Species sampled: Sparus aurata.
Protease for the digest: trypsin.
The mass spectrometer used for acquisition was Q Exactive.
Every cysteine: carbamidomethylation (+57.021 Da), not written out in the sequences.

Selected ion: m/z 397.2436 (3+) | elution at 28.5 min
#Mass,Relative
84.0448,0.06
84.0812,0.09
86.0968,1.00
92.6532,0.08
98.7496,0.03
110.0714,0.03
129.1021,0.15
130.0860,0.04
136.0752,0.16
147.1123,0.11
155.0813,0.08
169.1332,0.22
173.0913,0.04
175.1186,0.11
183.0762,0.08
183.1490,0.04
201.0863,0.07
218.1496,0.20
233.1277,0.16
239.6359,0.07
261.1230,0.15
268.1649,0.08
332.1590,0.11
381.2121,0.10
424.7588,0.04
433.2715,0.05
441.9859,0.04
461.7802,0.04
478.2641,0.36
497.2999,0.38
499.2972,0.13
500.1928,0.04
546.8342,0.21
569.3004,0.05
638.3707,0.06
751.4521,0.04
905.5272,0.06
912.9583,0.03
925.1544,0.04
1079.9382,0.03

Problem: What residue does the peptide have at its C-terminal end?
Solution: The residue is arginine (R).

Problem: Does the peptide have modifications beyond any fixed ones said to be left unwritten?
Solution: No, nothing to report.

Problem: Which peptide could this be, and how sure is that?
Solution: PVAGPLRPQVR, confident, 99%

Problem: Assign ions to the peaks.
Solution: 86.10 is L/I immonium | 497.30 is y9++ | 169.13 is a2 | 546.83 is y10++ | 499.30 is y4 | 175.12 is y1 | 268.16 is b3 | 155.08 is internal GP | 638.37 is y5-NH3 | 905.53 is y8-NH3 | 84.04 is Q-NH3 immonium | 433.27 is y7++ | 751.45 is y6-NH3 | 424.76 is y7-NH3++ | 461.78 is y8++

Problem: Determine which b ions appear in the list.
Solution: b3.

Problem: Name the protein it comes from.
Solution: 60S ribosomal protein L13 (RPL13, A0A671XSV9), residues 50 to 60.

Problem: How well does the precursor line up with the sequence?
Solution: Calc. m/z 397.2437, error -0.1 ppm.

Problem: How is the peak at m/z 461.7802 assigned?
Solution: m/z 461.7802 = y8++; the last 8 residues (GPLRPQVR), charge 2+.